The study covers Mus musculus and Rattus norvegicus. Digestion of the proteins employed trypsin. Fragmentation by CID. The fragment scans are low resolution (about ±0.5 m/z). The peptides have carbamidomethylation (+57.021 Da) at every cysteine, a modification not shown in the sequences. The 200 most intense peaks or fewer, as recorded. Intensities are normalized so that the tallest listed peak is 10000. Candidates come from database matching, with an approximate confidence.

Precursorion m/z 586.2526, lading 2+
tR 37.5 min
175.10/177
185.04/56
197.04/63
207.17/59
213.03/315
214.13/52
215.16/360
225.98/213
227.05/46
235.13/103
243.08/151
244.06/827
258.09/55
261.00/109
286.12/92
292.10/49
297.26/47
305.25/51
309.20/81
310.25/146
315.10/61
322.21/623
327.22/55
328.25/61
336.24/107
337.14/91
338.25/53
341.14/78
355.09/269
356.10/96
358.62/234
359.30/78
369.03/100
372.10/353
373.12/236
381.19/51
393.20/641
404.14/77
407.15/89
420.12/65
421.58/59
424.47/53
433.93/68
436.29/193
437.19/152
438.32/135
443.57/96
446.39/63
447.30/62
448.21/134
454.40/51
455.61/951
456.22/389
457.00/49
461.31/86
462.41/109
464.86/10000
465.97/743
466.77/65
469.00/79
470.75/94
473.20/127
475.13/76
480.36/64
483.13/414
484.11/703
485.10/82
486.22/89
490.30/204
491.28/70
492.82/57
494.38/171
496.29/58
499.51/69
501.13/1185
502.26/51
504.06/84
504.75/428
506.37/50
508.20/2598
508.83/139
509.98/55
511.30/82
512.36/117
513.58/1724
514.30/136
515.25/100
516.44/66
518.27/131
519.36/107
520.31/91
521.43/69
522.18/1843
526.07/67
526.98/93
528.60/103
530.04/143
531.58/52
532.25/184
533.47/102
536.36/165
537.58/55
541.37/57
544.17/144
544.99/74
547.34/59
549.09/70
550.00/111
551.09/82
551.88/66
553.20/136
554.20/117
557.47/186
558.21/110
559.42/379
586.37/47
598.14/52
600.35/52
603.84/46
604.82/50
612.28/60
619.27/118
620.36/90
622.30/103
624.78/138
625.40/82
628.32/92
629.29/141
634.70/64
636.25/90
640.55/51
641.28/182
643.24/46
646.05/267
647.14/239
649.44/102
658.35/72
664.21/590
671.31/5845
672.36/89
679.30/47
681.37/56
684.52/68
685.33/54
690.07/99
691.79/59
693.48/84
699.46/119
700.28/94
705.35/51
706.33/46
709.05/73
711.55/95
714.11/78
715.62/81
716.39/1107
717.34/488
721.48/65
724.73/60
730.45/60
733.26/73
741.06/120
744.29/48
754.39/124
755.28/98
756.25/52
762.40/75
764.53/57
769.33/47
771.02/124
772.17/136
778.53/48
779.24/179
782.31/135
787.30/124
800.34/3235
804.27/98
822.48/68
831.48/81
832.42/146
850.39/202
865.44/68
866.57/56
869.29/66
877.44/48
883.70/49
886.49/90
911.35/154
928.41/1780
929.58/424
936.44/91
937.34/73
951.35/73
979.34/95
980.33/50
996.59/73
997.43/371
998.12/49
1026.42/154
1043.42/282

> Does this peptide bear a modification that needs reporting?
Yes, it is modified: formylation on S7.

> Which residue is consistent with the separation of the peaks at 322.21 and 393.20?
Between the peaks lies a gap of 70.99, matching alanine (A), for which the residue mass is 71.04.

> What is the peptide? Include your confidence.
GADQEYS[Formyl]AFR
Estimated probability: 90%

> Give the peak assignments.
225.98 b3-H2O, 244.06 b3, 322.21 y2, 355.09 b4-NH3, 372.10 b4, 393.20 y3, 455.61 y7-H2O 2+, 464.86 y7 2+, 483.13 b5-H2O, 484.11 b5-NH3, 485.10 b5-NH3 M+1, 490.30 y4-H2O, 491.28 y4-H2O M+1, 501.13 b5, 502.26 b5 M+1, 508.20 y4, 522.18 y8 2+, 664.21 b6, 671.31 y5, 672.36 y5 M+1, 800.34 y6, 850.39 b8, 928.41 y7, 929.58 y7 M+1, 997.43 b9, 1043.42 y8

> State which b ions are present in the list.
b3, b4, b5, b6, b8 and b9.

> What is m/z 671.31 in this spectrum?
The peak at m/z 671.31 is y5: the last 5 residues (YSAFR), charge 1+.